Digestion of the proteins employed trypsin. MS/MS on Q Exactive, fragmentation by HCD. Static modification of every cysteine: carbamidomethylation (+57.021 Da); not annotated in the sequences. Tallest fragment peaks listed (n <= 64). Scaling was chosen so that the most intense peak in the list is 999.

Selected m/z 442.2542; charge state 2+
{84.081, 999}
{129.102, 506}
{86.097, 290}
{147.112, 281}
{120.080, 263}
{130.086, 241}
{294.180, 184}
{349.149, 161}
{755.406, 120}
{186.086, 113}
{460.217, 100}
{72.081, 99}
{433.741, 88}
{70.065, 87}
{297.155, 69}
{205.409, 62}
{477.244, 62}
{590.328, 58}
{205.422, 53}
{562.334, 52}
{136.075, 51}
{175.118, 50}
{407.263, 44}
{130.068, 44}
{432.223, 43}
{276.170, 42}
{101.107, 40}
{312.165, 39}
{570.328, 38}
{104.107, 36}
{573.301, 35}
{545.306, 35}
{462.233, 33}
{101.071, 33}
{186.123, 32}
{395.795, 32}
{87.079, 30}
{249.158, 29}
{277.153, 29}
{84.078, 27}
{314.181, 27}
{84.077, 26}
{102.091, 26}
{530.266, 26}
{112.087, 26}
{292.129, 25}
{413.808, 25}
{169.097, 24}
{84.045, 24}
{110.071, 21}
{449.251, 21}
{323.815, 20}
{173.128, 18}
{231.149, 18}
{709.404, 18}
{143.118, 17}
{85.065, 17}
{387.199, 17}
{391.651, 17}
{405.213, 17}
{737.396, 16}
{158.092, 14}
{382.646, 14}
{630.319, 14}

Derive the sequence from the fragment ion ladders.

At charge 2+, a precursor m/z of 442.2542 gives a neutral mass of 882.494 Da.

y series from the C-terminal end, starting value H2O + H+ (19.018):
y1 147.112: +128.094 = K
y2 294.180: +147.068 = F
y3 407.263: +113.083 = L/I
y4 570.328: +163.065 = Y
y6 755.406: +185.078 = a gap consistent with A + N, or G + Q
Last y ion to whole peptide (MH+): 128.10 = K

The b series is read from the N-terminus and starts from a proton (1.007):
b2 186.123: +185.116 = a gap consistent with G + K
b3 314.181: +128.058 = Q
b4 477.244: +163.063 = Y
b5 590.328: +113.084 = L/I
b6 737.396: +147.068 = F
Last b ion to whole peptide (MH+, less water): 128.09 = K

Joining the ladders at b 186.123 and y 755.406: 57.02 = G

The sequence assigned to this spectrum is KGQYIFK, and its computed mass is 882.496 Da. The masses do not tell L from I, so that choice is not read from the ladders.

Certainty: confident, 99%
Annotation: 147.112 -> y1 | 294.180 -> y2 | 407.263 -> y3 | 570.328 -> y4 | 755.406 -> y6 | 186.123 -> b2 | 314.181 -> b3 | 477.244 -> b4 | 590.328 -> b5 | 737.396 -> b6 | 129.102 -> y1-H2O | 130.086 -> y1-NH3 | 276.170 -> y2-H2O | 277.153 -> y2-NH3 | 169.097 -> b2-NH3 | 297.155 -> b3-NH3 | 460.217 -> b4-NH3 | 573.301 -> b5-NH3 | 101.107 -> a1 | 449.251 -> a4 | 562.334 -> a5 | 709.404 -> a6 | 433.741 -> precursor-NH3^2 | 158.092 -> GQ-CO internal | 186.086 -> GQ internal | 292.129 -> QY internal | 349.149 -> GQY internal | 405.213 -> QYI internal | 462.233 -> GQYI internal | 84.045 -> Imm-Q-NH3 | 84.081 -> Imm-K-NH3 | 86.097 -> Imm-L/I | 101.071 -> Imm-Q | 120.080 -> Imm-F | 136.075 -> Imm-Y